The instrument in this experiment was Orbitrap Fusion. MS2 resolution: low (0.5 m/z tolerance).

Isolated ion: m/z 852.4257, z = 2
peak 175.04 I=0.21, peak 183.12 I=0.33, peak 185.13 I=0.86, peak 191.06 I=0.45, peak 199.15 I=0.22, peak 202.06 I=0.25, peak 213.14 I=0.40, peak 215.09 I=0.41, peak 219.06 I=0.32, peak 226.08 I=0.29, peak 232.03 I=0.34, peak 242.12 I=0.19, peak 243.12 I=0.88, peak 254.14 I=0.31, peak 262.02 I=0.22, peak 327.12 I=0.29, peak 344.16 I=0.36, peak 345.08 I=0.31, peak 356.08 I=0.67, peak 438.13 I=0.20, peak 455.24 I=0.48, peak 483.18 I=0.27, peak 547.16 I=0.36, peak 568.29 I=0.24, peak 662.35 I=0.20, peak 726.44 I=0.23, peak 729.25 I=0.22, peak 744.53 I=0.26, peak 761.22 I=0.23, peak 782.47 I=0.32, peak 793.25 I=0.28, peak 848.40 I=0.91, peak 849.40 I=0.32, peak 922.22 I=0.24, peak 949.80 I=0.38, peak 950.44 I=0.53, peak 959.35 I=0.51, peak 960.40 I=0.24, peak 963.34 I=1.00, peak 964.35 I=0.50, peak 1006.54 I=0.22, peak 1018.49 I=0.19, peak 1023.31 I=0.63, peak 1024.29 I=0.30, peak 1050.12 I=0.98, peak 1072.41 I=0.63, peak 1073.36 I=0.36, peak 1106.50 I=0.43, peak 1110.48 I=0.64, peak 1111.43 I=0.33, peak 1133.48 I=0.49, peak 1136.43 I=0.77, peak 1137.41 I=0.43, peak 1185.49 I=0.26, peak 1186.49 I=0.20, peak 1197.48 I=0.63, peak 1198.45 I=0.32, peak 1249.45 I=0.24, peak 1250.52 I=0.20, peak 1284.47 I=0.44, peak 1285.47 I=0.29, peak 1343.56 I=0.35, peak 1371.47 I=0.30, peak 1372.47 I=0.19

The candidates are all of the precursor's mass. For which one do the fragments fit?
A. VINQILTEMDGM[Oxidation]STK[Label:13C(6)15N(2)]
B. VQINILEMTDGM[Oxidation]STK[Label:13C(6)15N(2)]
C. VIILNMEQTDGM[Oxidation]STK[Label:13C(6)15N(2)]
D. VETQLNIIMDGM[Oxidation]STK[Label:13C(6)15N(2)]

A, VINQILTEMDGM[Oxidation]STK[Label:13C(6)15N(2)].

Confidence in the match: 98%
Annotation: 547.16 is y5 | 662.35 is y6 | 793.25 is y7 | 922.22 is y8 | 1023.31 is y9 | 1136.43 is y10 | 1249.45 is y11 | 213.14 is b2 | 327.12 is b3 | 455.24 is b4 | 568.29 is b5 | 782.47 is b7 | 438.13 is b4-NH3 | 1343.56 is b12-H2O | 185.13 is a2 | 1024.29 is y9 M+1 | 1137.41 is y10 M+1 | 1250.52 is y11 M+1